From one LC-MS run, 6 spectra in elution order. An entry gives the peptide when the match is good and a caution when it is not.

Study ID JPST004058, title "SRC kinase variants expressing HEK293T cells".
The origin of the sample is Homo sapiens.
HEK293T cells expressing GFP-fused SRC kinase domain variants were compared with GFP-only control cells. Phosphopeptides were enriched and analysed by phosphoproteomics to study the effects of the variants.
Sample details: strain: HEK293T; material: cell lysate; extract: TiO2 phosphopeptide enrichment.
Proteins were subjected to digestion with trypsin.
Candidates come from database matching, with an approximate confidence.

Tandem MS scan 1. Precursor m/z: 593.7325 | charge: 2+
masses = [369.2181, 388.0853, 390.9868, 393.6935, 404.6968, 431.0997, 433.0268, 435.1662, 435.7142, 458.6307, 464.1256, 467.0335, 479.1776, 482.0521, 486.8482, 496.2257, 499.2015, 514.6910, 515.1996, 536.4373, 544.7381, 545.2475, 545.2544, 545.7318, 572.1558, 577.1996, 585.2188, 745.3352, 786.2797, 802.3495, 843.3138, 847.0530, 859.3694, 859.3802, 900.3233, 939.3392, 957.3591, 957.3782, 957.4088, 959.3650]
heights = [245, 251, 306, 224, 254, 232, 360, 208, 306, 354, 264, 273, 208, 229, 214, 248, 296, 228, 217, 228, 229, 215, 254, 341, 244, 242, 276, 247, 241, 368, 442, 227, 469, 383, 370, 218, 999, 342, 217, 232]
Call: TGAGGGGGS(+79.97)PC(+57.02)TK (confidence 0.60); TGAGGGGGSPC(+57.02)T(+79.97)K (confidence 0.30)
Too few site-determining ions to place the modification firmly.
Neutral mass: 1185.450 Da
Assignments under the best match: 479.1776 = y10++ | 514.6910 = y11++ | 544.7381 = precursor-H3PO4++ | 585.2188 = precursor-NH3++ | 745.3352 = y8-H3PO4 | 786.2797 = y7 | 802.3495 = y9-H3PO4 | 843.3138 = y8 | 859.3694 = y10-H3PO4 | 900.3233 = y9 | 939.3392 = y10-H2O | 957.3591 = y10

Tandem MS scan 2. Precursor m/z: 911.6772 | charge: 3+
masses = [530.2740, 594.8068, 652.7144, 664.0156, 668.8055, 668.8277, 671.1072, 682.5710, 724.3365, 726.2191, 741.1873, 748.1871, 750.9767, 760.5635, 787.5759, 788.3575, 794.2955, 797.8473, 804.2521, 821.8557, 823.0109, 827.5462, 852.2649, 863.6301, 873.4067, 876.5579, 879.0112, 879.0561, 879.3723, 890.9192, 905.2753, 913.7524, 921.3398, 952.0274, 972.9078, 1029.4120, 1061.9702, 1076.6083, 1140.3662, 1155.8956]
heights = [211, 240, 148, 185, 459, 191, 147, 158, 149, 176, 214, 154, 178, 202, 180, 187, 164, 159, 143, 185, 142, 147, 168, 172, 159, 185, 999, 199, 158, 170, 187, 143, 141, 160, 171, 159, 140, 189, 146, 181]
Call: S(+79.97)TDEYS(+79.97)EADEEEEEEEGKPSRK (confidence 0.25); S(+79.97)TDEY(+79.97)SEADEEEEEEEGKPSRK (confidence 0.10); STDEY(+79.97)S(+79.97)EADEEEEEEEGKPSRK (confidence 0.10); ST(+79.97)DEYS(+79.97)EADEEEEEEEGKPSRK (confidence 0.05)
Too few site-determining ions to place the modification firmly.
Neutral mass: 2732.010 Da
Assignments under the best match: 530.2740 = y9++ | 594.8068 = y10++ | 788.3575 = y13++ | 879.0112 = precursor-H3PO4+++ | 1029.4120 = y17++ | 1061.9702 = y18-H3PO4++

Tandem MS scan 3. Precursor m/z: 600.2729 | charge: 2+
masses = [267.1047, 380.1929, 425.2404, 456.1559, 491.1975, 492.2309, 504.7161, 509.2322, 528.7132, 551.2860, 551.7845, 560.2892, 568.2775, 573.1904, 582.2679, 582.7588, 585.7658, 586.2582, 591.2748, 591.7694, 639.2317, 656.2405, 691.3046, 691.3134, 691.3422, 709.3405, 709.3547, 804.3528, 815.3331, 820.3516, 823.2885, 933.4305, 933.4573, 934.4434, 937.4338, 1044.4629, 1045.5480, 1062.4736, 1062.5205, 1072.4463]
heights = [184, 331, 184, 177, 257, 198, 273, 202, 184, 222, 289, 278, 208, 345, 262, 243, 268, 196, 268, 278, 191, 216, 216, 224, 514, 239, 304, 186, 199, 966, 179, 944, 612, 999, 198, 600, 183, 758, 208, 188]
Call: HEIESLY(+79.97)TK (confidence 0.99)
Share of listed intensity explained: 51%
Neutral mass: 1198.531 Da
Residues the ladder does not order: S5-L6, Y7-K9
Assignments: 267.1047 = b2 | 380.1929 = b3 | 491.1975 = y3 | 509.2322 = b4 | 551.2860 = precursor-H3PO4++ | 551.7845 = precursor-H3PO4++ iso1 | 573.1904 = ESLY(+79.97) internal | 586.2582 = y4-H2O | 591.2748 = precursor-H2O++ | 691.3046 = y5 | 691.3422 = b6-H2O | 709.3547 = b6 | 820.3516 = y6 | 933.4305 = y7 | 1044.4629 = y8-H2O | 1062.4736 = y8

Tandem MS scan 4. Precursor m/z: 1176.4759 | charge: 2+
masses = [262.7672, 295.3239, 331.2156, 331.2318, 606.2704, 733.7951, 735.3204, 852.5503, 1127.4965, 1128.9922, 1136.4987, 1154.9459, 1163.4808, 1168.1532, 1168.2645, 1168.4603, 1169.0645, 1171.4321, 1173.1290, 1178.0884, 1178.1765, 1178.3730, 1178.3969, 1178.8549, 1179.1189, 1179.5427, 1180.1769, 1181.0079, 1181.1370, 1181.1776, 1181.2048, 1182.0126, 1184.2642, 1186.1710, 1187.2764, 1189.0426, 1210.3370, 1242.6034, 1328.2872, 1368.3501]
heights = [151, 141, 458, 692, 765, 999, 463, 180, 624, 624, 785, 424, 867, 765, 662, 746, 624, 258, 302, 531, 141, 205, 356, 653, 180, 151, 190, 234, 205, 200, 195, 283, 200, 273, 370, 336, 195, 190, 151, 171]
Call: TTSSANNPNLMY(+79.97)QDEC(+57.02)DRR (confidence 0.25); T(+79.97)TSSANNPNLMYQDEC(+57.02)DRR (confidence 0.15); TTSS(+79.97)ANNPNLMYQDEC(+57.02)DRR (confidence 0.10); TTS(+79.97)SANNPNLMYQDEC(+57.02)DRR (confidence 0.05)
Too few site-determining ions to place the modification firmly.
Neutral mass: 2350.937 Da
Assignments under the best match: 331.2156 = y2 | 606.2704 = y4 | 735.3204 = y5 | 1127.4965 = precursor-H3PO4++

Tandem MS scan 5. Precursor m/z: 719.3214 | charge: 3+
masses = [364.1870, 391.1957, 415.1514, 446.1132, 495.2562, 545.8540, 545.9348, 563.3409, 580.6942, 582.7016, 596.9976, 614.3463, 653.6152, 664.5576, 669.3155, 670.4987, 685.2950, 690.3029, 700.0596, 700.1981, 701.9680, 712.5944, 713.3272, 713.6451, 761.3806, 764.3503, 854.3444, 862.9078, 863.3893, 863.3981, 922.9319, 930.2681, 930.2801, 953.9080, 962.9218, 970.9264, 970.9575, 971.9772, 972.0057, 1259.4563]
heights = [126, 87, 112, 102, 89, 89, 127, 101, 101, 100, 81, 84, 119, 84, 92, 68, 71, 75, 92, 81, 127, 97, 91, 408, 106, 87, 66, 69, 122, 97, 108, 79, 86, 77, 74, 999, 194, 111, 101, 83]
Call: SQSESSDEVTELDLS(+79.97)HGKK (confidence 0.30); SQSES(+79.97)SDEVTELDLSHGKK (confidence 0.10); SQSESS(+79.97)DEVTELDLSHGKK (confidence 0.05)
Too few site-determining ions to place the modification firmly.
Neutral mass: 2154.942 Da
Assignments under the best match: 415.1514 = b4-NH3 | 690.3029 = y18+++ | 713.3272 = precursor-H2O+++ | 713.6451 = precursor-NH3+++ | 970.9264 = y17++

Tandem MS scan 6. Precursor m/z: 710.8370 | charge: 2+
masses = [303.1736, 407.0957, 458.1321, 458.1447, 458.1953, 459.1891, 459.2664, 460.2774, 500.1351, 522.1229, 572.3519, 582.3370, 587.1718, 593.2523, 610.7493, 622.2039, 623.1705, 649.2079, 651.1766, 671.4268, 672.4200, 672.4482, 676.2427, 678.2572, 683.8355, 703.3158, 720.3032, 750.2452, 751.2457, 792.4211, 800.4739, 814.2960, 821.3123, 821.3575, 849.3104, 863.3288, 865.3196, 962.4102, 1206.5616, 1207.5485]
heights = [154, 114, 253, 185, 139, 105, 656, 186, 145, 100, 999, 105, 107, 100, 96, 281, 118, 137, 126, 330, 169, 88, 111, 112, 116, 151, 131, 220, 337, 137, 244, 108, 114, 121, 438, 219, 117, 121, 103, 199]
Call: VDY(+79.97)YEVLGVQR (confidence 0.80); VDYY(+79.97)EVLGVQR (confidence 0.10)
Too few site-determining ions to place the modification firmly.
Neutral mass: 1419.659 Da
Assignments under the best match: 303.1736 = y2 | 458.1321 = b3 | 459.2664 = y4 | 572.3519 = y5 | 651.1766 = DY(+79.97)YE internal | 671.4268 = y6 | 750.2452 = b5 | 800.4739 = y7 | 821.3123 = a6 | 849.3104 = b6 | 1206.5616 = y9